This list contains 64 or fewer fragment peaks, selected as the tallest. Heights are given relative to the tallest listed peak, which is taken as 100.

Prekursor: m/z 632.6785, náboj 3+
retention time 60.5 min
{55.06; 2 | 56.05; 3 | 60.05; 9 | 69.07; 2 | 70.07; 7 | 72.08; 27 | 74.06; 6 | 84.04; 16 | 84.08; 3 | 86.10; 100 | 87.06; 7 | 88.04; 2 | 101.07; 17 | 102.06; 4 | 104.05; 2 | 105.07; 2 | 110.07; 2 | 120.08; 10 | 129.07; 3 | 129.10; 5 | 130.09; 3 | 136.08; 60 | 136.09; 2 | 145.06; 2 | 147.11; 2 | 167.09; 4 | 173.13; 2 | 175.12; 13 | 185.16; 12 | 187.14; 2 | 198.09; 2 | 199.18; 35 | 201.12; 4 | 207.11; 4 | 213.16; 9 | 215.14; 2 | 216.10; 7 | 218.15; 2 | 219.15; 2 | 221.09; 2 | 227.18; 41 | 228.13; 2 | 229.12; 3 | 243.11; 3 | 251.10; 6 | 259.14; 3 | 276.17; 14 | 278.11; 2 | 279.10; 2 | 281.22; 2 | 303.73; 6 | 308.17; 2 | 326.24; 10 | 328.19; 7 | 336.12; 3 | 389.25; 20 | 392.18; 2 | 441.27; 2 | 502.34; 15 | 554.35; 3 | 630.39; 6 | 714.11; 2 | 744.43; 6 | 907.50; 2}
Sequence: ILVLDYGSQYNQLITR (firm)
PTMs: none
Precursor mass error: -0.8 ppm
Explained intensity: 86%
Organism: Fructobacillus tropaeoli
Observed mass: 1895.014 Da
Order taken from the database: L4-D5, Y6-Q9
Assignments:
{55.06; 2 <unassigned> | 56.05; 3 <unassigned> | 60.05; 9 <imm. S> | 69.07; 2 <unassigned> | 70.07; 7 <unassigned> | 72.08; 27 <imm. V> | 74.06; 6 <imm. T> | 84.04; 16 <imm. Q-NH3> | 84.08; 3 <unassigned> | 86.10; 100 <imm. L/I> | 87.06; 7 <imm. N> | 88.04; 2 <imm. D> | 101.07; 17 <imm. Q> | 102.06; 4 <unassigned> | 104.05; 2 <unassigned> | 105.07; 2 <unassigned> | 110.07; 2 <unassigned> | 120.08; 10 <unassigned> | 129.07; 3 <unassigned> | 129.10; 5 <unassigned> | 130.09; 3 <unassigned> | 136.08; 60 <imm. Y> | 136.09; 2 <unassigned> | 145.06; 2 <int GS> | 147.11; 2 <unassigned> | 167.09; 4 <unassigned> | 173.13; 2 <unassigned> | 175.12; 13 <y1> | 185.16; 12 <int LV-CO> | 187.14; 2 <int IT-CO> | 198.09; 2 <int SQ-H2O> | 199.18; 35 <a2> | 201.12; 4 <int LD-CO> | 207.11; 4 <unassigned> | 213.16; 9 <int LV> | 215.14; 2 <int IT> | 216.10; 7 <int SQ> | 218.15; 2 <unassigned> | 219.15; 2 <unassigned> | 221.09; 2 <int YG> | 227.18; 41 <b2> | 228.13; 2 <unassigned> | 229.12; 3 <int LD> | 243.11; 3 <int NQ> | 251.10; 6 <int DY-CO> | 259.14; 3 <y2-NH3> | 276.17; 14 <y2> | 278.11; 2 <int YN> | 279.10; 2 <int DY> | 281.22; 2 <unassigned> | 303.73; 6 <unassigned> | 308.17; 2 <unassigned> | 326.24; 10 <b3> | 328.19; 7 <int VLD> | 336.12; 3 <int DYG> | 389.25; 20 <y3> | 392.18; 2 <int LDY> | 441.27; 2 <int LVLD> | 502.34; 15 <y4> | 554.35; 3 <b5> | 630.39; 6 <y5> | 714.11; 2 <unassigned> | 744.43; 6 <y6> | 907.50; 2 <y7>}

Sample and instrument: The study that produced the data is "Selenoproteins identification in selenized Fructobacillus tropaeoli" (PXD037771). The sample was obtained from Fructobacillus tropaeoli. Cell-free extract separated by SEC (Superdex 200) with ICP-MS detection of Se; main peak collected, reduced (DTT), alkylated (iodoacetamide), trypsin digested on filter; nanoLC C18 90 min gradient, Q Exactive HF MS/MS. The sample: strain: CRL 2034; material: cell-free extract; medium: MRSf; time: 24 h growth; extract: size-exclusion chromatography selenium peak fraction, trypsin digest. Proteolysis: trypsin. Mass spectrometer Q Exactive HF, fragmentation HCD.